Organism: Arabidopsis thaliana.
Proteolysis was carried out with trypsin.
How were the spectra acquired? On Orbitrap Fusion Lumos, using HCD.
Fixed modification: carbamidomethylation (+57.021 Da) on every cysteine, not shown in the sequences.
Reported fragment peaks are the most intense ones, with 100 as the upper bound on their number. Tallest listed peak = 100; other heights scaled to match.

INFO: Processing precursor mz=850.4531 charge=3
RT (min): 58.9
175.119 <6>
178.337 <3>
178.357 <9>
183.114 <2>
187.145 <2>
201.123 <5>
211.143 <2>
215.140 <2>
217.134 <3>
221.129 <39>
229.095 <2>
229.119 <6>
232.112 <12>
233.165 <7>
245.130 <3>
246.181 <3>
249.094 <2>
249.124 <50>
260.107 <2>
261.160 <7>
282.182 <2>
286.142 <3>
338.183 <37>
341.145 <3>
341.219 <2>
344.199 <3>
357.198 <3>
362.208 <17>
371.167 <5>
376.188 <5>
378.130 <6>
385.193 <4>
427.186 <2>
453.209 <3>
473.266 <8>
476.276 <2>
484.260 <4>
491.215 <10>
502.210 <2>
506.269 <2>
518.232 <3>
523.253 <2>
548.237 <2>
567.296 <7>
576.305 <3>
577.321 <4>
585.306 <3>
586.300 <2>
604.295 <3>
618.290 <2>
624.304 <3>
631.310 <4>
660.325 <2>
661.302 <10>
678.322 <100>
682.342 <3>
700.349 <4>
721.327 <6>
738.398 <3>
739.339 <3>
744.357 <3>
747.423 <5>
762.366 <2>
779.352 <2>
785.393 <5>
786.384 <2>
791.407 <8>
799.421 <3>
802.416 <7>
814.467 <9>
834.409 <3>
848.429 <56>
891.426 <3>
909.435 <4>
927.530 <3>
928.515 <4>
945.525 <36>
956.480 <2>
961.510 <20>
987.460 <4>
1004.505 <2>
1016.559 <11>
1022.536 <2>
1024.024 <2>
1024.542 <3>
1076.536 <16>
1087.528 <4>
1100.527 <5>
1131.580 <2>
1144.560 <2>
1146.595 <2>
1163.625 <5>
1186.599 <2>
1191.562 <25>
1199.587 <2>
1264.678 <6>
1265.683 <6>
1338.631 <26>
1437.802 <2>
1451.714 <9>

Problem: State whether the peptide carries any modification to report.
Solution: Yes, the peptide bears carbamylation on K7.

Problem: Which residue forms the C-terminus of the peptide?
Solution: Residue: lysine (K).

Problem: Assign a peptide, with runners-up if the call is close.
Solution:
1. VETGMIK[+43.0058]PGMVVTFAPTGLTTEVK (90%)

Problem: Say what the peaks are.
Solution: y2 246.18; y4 476.28; y5 577.32; y7 747.42; y9 945.53; y9++ 473.27; y10 1016.56; y11 1163.63; y12 1264.68; b2 229.12; b5 518.23; b6 631.31; b7 802.42; b9 956.48; b10 1087.53; b11 1186.60; y11-NH3 1146.60; b7-NH3 785.39; a2 201.12; y12 iso1 1265.68

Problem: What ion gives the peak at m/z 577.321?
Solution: m/z 577.321: y5, the last 5 residues (TTEVK), charge 1+.

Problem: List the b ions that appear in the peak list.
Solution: b2, b5, b6, b7, b9, b10 and b11.

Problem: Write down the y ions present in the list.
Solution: y2, y4, y5, y7, y9, y10, y11 and y12.

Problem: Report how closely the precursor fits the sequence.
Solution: The expected m/z is 850.4500, making the error +3.7 ppm.